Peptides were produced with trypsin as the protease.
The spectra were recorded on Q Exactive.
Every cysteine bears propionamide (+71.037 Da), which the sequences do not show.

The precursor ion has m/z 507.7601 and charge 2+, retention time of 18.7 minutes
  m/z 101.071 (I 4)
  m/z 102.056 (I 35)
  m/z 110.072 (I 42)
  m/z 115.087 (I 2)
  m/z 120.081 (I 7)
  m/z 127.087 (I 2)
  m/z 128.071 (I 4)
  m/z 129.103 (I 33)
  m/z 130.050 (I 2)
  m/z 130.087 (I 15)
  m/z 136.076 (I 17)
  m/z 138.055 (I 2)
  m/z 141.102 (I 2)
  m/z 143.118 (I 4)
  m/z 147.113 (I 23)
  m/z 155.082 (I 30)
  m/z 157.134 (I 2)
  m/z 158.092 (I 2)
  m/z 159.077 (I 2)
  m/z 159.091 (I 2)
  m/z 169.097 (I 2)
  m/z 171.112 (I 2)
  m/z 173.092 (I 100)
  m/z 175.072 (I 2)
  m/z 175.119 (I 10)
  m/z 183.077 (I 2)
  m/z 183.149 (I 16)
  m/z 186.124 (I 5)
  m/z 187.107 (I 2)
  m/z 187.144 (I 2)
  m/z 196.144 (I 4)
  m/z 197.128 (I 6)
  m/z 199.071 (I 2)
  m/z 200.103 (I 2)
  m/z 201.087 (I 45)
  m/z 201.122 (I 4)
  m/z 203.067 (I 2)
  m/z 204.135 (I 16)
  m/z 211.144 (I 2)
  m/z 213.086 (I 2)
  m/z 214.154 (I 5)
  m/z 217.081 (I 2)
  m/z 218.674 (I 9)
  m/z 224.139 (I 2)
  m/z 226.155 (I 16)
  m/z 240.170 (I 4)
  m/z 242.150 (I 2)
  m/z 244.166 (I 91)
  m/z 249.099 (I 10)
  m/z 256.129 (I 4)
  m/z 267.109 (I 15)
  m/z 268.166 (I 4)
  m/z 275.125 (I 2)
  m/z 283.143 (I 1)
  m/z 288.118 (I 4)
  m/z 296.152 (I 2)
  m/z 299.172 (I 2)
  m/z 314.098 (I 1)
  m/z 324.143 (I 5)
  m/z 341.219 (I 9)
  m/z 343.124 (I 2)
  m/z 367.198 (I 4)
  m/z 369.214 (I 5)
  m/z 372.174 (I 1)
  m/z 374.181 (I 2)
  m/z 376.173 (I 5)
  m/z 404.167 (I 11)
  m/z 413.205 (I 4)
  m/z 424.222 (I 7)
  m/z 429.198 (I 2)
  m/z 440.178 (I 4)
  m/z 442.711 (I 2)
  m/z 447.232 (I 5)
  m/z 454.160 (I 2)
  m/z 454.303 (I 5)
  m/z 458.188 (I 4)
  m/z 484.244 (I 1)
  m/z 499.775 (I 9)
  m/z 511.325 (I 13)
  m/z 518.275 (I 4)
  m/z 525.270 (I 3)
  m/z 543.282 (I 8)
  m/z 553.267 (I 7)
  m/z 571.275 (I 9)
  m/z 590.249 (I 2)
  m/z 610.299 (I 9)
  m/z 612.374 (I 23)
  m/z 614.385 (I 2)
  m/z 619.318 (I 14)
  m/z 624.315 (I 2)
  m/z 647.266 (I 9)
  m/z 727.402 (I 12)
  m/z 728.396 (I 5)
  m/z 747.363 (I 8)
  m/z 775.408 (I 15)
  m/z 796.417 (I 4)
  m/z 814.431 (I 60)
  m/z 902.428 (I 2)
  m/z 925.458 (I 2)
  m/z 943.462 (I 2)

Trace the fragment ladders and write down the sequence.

For precursor m/z 507.7601 and charge 2+: neutral mass 1013.506 Da.

y series read C-terminus first; origin at water plus a proton (19.018):
y1 147.113: +128.095 = K
y2 244.166: +97.053 = P
y4 454.303: +210.137 = tentatively L/I + P, order unknown
y5 511.325: +57.022 = G
y6 612.374: +101.049 = T
y7 727.402: +115.028 = D
y8 814.431: +87.029 = S
MH+ minus the last y ion: 200.08 = tentatively A + E, order unknown

b ladder as read from the N-terminus, with a proton (1.007) as the base:
b2 201.087: +200.080 = tentatively A + E, order unknown
b3 288.118: +87.031 = S

From these steps alone: [200.080]SDTG[210.137]PK.

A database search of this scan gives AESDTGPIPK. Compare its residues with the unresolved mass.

AE weighs 200.080, for the gap of 200.080.
PI weighs 210.137, for the gap of 210.137.
Whole peptide: calculated 1013.503 Da, measured 1013.506.

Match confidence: 99%
Peak assignments: a2 173.092, y2 244.166, y8 814.431, b2 201.087, E immonium 102.056, y1-H2O 129.103, internal-GP 155.082, y6 612.374, y1 147.113, internal-PI-CO 183.149, y2-H2O 226.155, y1-NH3 130.087, y5 511.325, y7 727.402, internal-TGPI 369.214, y4 454.303, internal-TGP 256.129, b3 288.118, internal-GPI 268.166, y8-H2O 796.417, internal-SD 203.067, internal-ES-H2O 199.071, internal-PI 211.144, b2-H2O 183.077, y9-H2O 925.458, internal-TG 159.077, internal-GP-CO 127.087, internal-SD-CO 175.072, internal-ES 217.081